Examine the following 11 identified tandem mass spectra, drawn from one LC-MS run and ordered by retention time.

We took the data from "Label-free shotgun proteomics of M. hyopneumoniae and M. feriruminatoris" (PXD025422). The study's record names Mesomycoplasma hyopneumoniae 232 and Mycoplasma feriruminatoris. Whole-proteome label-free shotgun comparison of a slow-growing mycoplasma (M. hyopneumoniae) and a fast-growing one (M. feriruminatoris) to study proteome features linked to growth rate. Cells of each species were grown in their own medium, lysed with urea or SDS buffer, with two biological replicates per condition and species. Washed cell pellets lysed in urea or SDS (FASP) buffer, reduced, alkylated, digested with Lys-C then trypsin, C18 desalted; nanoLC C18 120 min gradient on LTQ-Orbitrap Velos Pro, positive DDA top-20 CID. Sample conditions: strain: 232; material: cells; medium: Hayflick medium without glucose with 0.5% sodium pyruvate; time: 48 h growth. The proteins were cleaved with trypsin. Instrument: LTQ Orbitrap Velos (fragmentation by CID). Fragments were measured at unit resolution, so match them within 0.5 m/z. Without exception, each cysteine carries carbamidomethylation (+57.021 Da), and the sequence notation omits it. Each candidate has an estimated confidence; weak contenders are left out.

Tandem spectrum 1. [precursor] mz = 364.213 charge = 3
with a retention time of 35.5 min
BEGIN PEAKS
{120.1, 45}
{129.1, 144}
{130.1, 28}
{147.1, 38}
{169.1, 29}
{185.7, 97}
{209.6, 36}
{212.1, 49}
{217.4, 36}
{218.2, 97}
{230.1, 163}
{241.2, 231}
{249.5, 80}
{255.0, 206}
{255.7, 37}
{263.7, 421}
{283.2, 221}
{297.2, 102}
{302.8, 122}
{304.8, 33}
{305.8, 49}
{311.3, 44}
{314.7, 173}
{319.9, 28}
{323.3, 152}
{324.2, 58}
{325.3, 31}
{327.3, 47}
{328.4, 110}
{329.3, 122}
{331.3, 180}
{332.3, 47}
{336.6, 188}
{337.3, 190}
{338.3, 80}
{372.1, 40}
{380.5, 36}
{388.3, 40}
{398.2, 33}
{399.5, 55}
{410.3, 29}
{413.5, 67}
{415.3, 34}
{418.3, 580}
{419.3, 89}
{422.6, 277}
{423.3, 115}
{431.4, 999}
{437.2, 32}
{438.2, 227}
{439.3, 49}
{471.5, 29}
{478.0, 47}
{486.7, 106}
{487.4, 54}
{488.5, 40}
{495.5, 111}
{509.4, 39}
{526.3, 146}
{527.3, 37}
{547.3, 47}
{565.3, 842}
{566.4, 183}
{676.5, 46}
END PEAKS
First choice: TKPAQFSIAK
Confidence: high, 99%
Protein's organism: Mesomycoplasma hyopneumoniae
Neutral mass: 1089.617 Da
Order not shown by the fragments: none
Peak identities: imm. F at 120.1, y1-H2O at 129.1, y1 at 147.1, y2 at 218.2, b2 at 230.1, b5 2+ at 263.7, y5 2+ at 283.2, b3 at 327.3, b6-H2O 2+ at 328.4, y3 at 331.3, b6 2+ at 337.3, b4 at 398.2, y4 at 418.3, y4 isotope at 419.3, y8 2+ at 431.4, b8 2+ at 437.2, y9 2+ at 495.5, b5 at 526.3, b5 isotope at 527.3, y5-H2O at 547.3, y5 at 565.3, y5 isotope at 566.4

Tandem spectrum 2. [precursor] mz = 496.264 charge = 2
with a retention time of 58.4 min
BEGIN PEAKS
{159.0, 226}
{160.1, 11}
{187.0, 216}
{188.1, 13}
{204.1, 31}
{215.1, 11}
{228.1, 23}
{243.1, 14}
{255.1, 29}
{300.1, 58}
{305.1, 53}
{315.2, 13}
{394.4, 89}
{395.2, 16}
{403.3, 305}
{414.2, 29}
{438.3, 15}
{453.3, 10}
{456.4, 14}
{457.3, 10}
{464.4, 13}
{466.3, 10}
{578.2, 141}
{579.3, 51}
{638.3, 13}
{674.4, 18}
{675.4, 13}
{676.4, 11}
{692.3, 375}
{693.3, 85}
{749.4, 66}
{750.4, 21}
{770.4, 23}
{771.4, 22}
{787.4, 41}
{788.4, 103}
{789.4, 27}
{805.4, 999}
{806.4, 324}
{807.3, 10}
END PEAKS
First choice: SVLNSWTGK
Confidence: high, 99%
Protein's organism: Mesomycoplasma hyopneumoniae
Neutral mass: 990.513 Da
Order not shown by the fragments: S1-V2, S5-W6, G8-K9
Peak identities: b2 at 187.0, y2 at 204.1, b3 at 300.1, y3 at 305.1, y7-H2O 2+ at 394.4, y7 2+ at 403.3, b4 at 414.2, y5 at 578.2, y5 isotope at 579.3, y6 at 692.3, y6 isotope at 693.3, b7-H2O at 770.4, y7-H2O at 787.4, b7 at 788.4, b7 isotope at 789.4, y7 at 805.4, y7 isotope at 806.4

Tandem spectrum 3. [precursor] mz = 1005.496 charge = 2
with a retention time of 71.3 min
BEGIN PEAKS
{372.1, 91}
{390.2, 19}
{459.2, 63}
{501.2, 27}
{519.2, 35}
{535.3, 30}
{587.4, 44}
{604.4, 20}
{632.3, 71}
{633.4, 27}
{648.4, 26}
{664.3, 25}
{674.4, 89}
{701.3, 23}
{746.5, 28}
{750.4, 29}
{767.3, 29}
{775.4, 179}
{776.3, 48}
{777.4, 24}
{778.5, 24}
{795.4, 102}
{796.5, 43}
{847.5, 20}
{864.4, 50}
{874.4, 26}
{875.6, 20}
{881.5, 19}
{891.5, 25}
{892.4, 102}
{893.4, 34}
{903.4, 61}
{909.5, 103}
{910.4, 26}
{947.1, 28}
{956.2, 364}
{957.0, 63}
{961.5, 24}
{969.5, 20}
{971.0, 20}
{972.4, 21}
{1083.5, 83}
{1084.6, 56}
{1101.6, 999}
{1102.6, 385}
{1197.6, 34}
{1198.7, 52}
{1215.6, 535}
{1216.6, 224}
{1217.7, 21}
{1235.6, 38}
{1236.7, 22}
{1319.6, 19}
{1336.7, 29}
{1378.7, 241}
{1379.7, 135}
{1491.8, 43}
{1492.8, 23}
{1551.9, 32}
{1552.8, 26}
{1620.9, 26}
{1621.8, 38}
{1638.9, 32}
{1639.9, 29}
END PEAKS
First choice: FLEELYNPTQTSQSPQK
Confidence: high, 99%
Protein's organism: Mesomycoplasma hyopneumoniae
Neutral mass: 2008.977 Da
Order not shown by the fragments: F1-E3, P8-T9, P15-K17
Peak identities: b3-H2O or y3 at 372.1, b3 at 390.2, y4 at 459.2, b4-H2O at 501.2, b4 at 519.2, y5 at 587.4, a5 at 604.4, b5 at 632.3, b5 isotope at 633.4, y6 at 674.4, y13 2+ at 746.5, a6 at 767.3, y7 at 775.4, y7 isotope at 776.3, b6 at 795.4, b6 isotope at 796.5, a7 at 881.5, b7-H2O at 891.5, b7-NH3 at 892.4, b7-NH3 isotope at 893.4, y8 at 903.4, b7 at 909.5, b7 isotope at 910.4, y10-H2O at 1083.5, y10 at 1101.6, y10 isotope at 1102.6, y11-H2O at 1197.6, y11 at 1215.6, y11 isotope at 1216.6, b10 at 1235.6, b10 isotope at 1236.7, b11-NH3 at 1319.6, b11 at 1336.7, y12 at 1378.7, y12 isotope at 1379.7, y13 at 1491.8, y13 isotope at 1492.8, b13 at 1551.9, b13 isotope at 1552.8, b14-NH3 at 1621.8, b14 at 1638.9, b14 isotope at 1639.9

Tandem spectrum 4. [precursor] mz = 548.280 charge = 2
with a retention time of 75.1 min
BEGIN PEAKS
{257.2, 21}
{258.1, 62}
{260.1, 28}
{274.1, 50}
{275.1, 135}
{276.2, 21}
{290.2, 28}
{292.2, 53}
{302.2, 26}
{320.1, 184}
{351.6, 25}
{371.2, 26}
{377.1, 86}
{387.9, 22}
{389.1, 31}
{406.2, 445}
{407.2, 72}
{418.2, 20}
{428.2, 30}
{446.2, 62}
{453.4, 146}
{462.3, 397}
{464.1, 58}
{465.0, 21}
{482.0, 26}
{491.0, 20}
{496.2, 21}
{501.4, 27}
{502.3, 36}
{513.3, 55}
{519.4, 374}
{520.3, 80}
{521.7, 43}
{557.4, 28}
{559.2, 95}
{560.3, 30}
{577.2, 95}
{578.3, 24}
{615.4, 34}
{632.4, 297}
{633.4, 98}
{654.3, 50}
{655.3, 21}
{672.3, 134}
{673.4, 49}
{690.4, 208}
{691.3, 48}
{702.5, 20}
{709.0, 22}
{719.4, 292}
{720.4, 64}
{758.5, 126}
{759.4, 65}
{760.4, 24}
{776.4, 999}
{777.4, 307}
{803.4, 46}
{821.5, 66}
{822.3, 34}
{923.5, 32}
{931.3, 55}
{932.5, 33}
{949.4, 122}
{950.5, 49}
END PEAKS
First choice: DGFGSLIMQK
Confidence: high, 99%
Protein's organism: Mesomycoplasma hyopneumoniae
Neutral mass: 1094.545 Da
Order not shown by the fragments: D1-G2
Peak identities: y2-H2O at 257.2, y2-NH3 at 258.1, y2 at 275.1, a3 at 292.2, b3-H2O at 302.2, b3 at 320.1, b4 at 377.1, y3 at 406.2, y3 isotope at 407.2, b5-H2O at 446.2, y8-H2O 2+ at 453.4, y8 2+ at 462.3, b5 at 464.1, b5 isotope at 465.0, y4-NH3 at 502.3, y4 at 519.4, y4 isotope at 520.3, b6-H2O at 559.2, b6-H2O isotope at 560.3, b6 at 577.2, b6 isotope at 578.3, y5-NH3 at 615.4, y5 at 632.4, y5 isotope at 633.4, b7-H2O at 672.3, b7-H2O isotope at 673.4, b7 at 690.4, b7 isotope at 691.3, y6-NH3 at 702.5, y6 at 719.4, y6 isotope at 720.4, y7-H2O at 758.5, y7 at 776.4, y7 isotope at 777.4, b8-H2O at 803.4, b8 at 821.5, b8 isotope at 822.3, y8 at 923.5, b9-H2O at 931.3, b9 at 949.4, b9 isotope at 950.5

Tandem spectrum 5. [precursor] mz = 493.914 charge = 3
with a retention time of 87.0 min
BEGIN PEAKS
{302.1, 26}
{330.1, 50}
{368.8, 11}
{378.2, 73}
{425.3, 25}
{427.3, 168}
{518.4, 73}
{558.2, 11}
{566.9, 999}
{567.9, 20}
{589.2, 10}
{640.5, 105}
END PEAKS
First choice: EAFPADIFFAHSK
Confidence: high, 99%
Neutral mass: 1478.720 Da
Order not shown by the fragments: E1-A2, A5-K13
Peak identities: b3-H2O at 330.1, y10 3+ at 378.2, y11 3+ or b4-H2O at 427.3, y9 2+ at 518.4, y10 2+ at 566.9, y11 2+ at 640.5

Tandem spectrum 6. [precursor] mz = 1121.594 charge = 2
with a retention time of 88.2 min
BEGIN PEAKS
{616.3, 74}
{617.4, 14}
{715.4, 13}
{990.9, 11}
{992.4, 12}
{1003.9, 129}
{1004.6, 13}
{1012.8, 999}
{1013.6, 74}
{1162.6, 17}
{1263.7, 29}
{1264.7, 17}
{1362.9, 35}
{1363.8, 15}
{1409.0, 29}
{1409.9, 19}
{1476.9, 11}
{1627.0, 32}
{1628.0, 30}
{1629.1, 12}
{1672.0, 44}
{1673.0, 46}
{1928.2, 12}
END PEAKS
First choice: FAPPGTPVIVTGLNYVPEAGDK
Confidence: fairly high, 90%
Protein's organism: Mesomycoplasma hyopneumoniae
Neutral mass: 2241.173 Da
Order not shown by the fragments: F1-A2, P3-T6, P7-I9, G12-Y15, P17-K22
Peak identities: y6 at 616.3, y6 isotope at 617.4, y7 at 715.4, y20-H2O 2+ at 1003.9, y20 2+ at 1012.8, y11 at 1162.6, y12 at 1263.7, y12 isotope at 1264.7, y13 at 1362.9, y13 isotope at 1363.8, b16 at 1627.0, b16 isotope at 1628.0, y16 at 1672.0, y16 isotope at 1673.0

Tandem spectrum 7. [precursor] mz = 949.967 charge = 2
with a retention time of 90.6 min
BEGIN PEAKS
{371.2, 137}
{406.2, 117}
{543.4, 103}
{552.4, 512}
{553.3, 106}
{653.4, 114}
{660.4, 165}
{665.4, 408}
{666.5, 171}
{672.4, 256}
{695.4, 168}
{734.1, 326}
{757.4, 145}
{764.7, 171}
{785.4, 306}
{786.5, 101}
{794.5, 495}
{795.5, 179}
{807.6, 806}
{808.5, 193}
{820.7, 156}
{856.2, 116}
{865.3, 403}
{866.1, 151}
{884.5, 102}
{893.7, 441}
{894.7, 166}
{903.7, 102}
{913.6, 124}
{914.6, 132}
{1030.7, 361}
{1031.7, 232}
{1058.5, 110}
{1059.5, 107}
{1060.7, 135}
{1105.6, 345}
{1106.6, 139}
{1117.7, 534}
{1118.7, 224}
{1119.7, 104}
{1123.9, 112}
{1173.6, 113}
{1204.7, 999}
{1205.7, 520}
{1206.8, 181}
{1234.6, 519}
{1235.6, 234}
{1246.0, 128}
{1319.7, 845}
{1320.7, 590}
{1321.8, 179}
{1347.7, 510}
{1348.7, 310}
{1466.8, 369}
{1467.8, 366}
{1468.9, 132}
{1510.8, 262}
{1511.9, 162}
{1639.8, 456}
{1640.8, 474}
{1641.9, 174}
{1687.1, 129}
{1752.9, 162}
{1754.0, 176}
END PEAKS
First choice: IGDFFDSSVHEIYEIK
Confidence: fairly high, 90%
Protein's organism: Mesomycoplasma hyopneumoniae
Neutral mass: 1897.919 Da
Order not shown by the fragments: V9-H10
Peak identities: y3-H2O at 371.2, y4 at 552.4, y4 isotope at 553.3, y11 2+ at 660.4, y5 at 665.4, y5 isotope at 666.5, b6 at 695.4, y12 2+ at 734.1, y6 at 794.5, y6 isotope at 795.5, y13 2+ at 807.6, b14 2+ at 820.7, y14 2+ at 865.3, y15-H2O 2+ at 884.5, y15 2+ at 893.7, y7-H2O at 913.6, y7-NH3 at 914.6, y8 at 1030.7, y8 isotope at 1031.7, b10 at 1105.6, b10 isotope at 1106.6, y9 at 1117.7, y9 isotope at 1118.7, y10 at 1204.7, y10 isotope at 1205.7, b11 at 1234.6, b11 isotope at 1235.6, y11 at 1319.7, y11 isotope at 1320.7, b12 at 1347.7, b12 isotope at 1348.7, y12 at 1466.8, y12 isotope at 1467.8, b13 at 1510.8, b13 isotope at 1511.9, b14 at 1639.8, b14 isotope at 1640.8, b15 at 1752.9, b15 isotope at 1754.0

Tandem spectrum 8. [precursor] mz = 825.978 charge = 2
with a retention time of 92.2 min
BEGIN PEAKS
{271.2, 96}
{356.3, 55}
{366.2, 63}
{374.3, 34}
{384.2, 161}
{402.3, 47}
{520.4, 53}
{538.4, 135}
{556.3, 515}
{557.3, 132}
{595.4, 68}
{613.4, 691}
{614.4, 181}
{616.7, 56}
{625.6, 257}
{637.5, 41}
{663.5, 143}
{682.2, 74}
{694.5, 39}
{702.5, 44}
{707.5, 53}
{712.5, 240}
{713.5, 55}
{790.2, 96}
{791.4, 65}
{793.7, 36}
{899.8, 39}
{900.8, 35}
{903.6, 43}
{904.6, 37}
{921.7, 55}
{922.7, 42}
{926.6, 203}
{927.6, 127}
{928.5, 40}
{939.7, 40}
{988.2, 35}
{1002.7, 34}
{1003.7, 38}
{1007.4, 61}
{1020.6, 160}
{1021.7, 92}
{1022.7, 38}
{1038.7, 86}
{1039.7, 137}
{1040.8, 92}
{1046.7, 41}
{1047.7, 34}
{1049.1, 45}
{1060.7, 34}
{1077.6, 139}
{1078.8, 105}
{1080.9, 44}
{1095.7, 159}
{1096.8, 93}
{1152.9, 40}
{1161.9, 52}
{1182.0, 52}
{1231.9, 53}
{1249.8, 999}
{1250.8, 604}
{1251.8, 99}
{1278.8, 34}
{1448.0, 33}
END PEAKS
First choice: SNSIPILTLVGPPGTGK
Confidence: high, 99%
Protein's organism: Mesomycoplasma hyopneumoniae
Neutral mass: 1649.941 Da
Order not shown by the fragments: S1-S3, T8-L9, P12-T15, G16-K17
Peak identities: b3-H2O at 271.2, a4 at 374.3, b4-H2O at 384.2, b4 at 402.3, y11 2+ at 520.4, y6-H2O at 538.4, y6 at 556.3, y6 isotope at 557.3, y7 at 613.4, y7 isotope at 614.4, y13 2+ at 625.6, y14 2+ at 682.2, y8-H2O at 694.5, b7-H2O at 707.5, y8 at 712.5, y8 isotope at 713.5, b9-H2O at 921.7, y10 at 926.6, y10 isotope at 927.6, b9 at 939.7, b10-H2O at 1020.6, b10 at 1038.7, y11 at 1039.7, y11 isotope at 1040.8, b11-H2O at 1077.6, b11-H2O isotope at 1078.8, b11 at 1095.7, b11 isotope at 1096.8, y12 at 1152.9, y13-H2O at 1231.9, y13 at 1249.8, y13 isotope at 1250.8, b15 at 1448.0

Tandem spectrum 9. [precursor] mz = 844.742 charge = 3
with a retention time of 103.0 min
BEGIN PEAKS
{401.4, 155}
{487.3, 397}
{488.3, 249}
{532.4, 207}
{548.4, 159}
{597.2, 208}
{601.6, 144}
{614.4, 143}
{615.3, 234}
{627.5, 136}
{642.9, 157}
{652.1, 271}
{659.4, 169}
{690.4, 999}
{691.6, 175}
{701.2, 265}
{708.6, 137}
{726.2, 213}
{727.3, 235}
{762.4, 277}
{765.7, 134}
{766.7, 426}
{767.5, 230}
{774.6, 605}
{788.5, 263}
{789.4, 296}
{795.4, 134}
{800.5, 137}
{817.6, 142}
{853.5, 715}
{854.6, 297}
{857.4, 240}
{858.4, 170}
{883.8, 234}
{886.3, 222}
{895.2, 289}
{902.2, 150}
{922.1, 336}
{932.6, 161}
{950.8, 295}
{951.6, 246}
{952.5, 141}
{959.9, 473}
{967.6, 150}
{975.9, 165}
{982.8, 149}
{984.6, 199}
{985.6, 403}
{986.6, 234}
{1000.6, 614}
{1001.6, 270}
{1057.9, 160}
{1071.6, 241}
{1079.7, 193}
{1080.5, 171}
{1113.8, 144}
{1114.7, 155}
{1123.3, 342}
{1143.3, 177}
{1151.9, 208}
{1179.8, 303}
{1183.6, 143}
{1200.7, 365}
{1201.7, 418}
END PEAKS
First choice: ETPESAEIQFQSNAFYGTMLLR
Confidence: high, 99%
Protein's organism: Mesomycoplasma hyopneumoniae
Neutral mass: 2531.204 Da
Order not shown by the fragments: E1-T2, P3-A6, Q11-N13, G17-T18
Peak identities: y3 at 401.4, y4 at 532.4, b6 at 615.3, y6 at 690.4, y6 isotope at 691.6, y12 2+ at 701.2, b14 2+ at 766.7, y13 2+ at 774.6, y7 at 853.5, y7 isotope at 854.6, b8 at 857.4, b8 isotope at 858.4, y15 2+ at 895.2, b16 2+ at 922.1, y16 2+ at 959.9, b9 at 985.6, b9 isotope at 986.6, y8 at 1000.6, y8 isotope at 1001.6, y9 at 1071.6, b20 2+ at 1123.3, y20 2+ at 1151.9, b21 2+ at 1179.8

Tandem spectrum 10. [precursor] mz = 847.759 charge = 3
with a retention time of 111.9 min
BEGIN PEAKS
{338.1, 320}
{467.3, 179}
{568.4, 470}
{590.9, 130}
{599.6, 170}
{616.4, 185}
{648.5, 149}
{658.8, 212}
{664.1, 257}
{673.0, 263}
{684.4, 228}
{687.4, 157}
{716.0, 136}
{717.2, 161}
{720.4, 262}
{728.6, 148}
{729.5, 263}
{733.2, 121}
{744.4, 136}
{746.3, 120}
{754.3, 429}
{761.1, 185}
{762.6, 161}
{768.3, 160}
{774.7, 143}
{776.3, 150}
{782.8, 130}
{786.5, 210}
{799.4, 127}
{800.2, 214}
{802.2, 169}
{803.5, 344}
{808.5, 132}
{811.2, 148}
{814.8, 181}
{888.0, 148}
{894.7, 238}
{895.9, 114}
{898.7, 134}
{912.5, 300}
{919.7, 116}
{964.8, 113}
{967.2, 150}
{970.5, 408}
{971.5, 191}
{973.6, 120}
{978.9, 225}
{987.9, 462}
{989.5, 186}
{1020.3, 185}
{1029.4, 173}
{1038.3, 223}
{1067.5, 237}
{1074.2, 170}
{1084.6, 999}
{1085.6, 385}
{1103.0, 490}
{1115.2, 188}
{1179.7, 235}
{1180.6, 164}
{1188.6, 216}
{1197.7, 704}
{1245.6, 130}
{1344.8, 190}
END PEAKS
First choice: KNQISLDLFEGVLNDTWTEYR
Confidence: high, 99%
Protein's organism: Mesomycoplasma hyopneumoniae
Neutral mass: 2540.255 Da
Order not shown by the fragments: K1-L6, F9-E10, D15-T16, Y20-R21
Peak identities: y2 at 338.1, y3 at 467.3, y4 at 568.4, y9 2+ at 599.6, b12-H2O 2+ at 664.1, b12 2+ at 673.0, b6 at 684.4, b13 2+ at 729.5, y5 at 754.3, b14 2+ at 786.5, b7 at 799.4, b16 2+ or b8-H2O at 894.7, b8 at 912.5, y7 at 970.5, y7 isotope at 971.5, b17 2+ at 987.9, b18 2+ at 1038.3, y8-NH3 at 1067.5, y8 at 1084.6, y8 isotope at 1085.6, b19 2+ at 1103.0, b10 at 1188.6, y9 at 1197.7, b11 at 1245.6, b12 at 1344.8

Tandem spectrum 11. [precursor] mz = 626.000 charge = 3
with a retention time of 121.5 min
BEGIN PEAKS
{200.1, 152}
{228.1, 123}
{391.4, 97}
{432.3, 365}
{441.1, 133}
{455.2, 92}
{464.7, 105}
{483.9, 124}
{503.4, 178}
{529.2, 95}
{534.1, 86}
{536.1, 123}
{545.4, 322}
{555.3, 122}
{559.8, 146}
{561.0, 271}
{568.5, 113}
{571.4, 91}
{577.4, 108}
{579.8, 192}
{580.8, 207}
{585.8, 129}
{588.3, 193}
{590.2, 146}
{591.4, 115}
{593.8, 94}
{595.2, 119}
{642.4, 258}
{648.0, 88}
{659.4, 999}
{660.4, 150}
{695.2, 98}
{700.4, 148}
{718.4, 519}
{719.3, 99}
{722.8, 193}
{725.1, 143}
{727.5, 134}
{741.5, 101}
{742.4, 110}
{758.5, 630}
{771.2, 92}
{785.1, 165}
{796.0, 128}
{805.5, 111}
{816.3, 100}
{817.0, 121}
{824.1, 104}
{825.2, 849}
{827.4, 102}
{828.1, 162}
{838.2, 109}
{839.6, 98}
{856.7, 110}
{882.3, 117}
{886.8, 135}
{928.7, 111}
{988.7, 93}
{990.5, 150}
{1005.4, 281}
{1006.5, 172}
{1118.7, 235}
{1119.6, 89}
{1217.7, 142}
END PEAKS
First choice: NIYDVITEGLVNLEQR
Confidence: high, 99%
Neutral mass: 1874.978 Da
Order not shown by the fragments: N1-I2, D4-I6, T7-E8, E14-R16
Peak identities: b3 at 391.4, y3 at 432.3, b9 2+ at 503.4, y4 at 545.4, b10 2+ at 559.8, a5 at 577.4, y5-NH3 at 642.4, y5 at 659.4, y5 isotope at 660.4, b6-H2O at 700.4, b6 at 718.4, b6 isotope at 719.3, y6 at 758.5, y14 2+ at 825.2, y8 at 928.7, b10 at 1118.7, b10 isotope at 1119.6, b11 at 1217.7